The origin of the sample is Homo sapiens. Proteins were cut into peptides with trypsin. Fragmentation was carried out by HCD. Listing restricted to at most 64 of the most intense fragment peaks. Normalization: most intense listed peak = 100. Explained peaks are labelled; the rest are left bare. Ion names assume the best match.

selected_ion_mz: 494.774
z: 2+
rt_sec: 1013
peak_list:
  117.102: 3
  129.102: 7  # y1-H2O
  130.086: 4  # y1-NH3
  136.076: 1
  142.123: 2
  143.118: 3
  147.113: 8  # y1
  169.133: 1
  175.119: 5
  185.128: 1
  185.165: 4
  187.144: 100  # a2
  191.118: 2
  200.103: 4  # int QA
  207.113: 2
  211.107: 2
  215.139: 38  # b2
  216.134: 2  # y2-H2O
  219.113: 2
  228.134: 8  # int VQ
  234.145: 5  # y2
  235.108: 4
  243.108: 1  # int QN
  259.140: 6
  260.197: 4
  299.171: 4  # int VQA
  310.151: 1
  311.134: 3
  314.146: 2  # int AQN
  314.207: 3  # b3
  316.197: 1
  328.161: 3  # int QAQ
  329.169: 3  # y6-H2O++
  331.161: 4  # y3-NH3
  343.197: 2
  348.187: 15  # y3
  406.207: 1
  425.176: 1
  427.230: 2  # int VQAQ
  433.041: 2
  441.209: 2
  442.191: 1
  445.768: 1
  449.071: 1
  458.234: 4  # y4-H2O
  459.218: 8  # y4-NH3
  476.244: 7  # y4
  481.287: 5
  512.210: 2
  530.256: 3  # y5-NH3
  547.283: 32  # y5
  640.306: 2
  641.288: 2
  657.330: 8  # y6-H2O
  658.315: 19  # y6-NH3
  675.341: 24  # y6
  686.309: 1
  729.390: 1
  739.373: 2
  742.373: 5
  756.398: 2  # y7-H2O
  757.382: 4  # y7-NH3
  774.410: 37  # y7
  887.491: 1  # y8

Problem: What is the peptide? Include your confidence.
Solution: TLVQAQNSK
Confidence: high, 99%
Also possible: none close

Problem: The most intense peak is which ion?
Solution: m/z 187.144 is identified as a2, representing the first 2 residues (TL), charge 1+, minus CO.

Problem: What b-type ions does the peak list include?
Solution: b2 and b3.

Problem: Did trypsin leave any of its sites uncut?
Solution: Count: 0.